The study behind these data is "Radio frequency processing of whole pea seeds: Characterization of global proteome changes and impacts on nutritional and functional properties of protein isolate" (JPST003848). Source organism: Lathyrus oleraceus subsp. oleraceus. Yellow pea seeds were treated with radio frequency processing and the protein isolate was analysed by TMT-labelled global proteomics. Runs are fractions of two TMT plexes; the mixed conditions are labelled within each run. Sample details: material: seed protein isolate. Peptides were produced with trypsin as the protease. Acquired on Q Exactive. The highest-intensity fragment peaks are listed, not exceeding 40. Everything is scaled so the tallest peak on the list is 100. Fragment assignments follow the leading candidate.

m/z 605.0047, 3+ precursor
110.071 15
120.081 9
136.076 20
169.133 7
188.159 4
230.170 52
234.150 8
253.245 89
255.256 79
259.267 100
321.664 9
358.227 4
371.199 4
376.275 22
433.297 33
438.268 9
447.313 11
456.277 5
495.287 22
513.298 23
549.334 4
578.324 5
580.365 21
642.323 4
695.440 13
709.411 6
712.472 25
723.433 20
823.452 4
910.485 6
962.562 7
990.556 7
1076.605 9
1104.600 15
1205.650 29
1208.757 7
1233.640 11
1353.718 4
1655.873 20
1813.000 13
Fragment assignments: 230.17: tag ion, 433.30: y2, 1205.65: a9, 513.30: b3-17, 376.28: y1, 580.37: y3, 136.08: immonium Y, 723.43: b5-17, 1104.60: b8, 1813.00: precursor, 1233.64: b9, 1076.61: a8, 120.08: immonium F, 990.56: b7, 962.56: a7, 910.49: y6, 709.41: y4, 456.28: b2-17, 823.45: y5
Match: [+229.1629]-SRGPIYSNEFGK[+229.1629] - 99%
Mods: a TMT 6/10/11-plex tag on the N-terminus and a TMT 6/10/11-plex tag on K12
Monoisotopic mass: 1811.9936 Da
Precursor error: -0.7 ppm
Backbone bonds with an ion: 6 of 11
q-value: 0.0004
Precursor neutral mass: 1811.992 Da
Stretches of unproven order: S1-Y6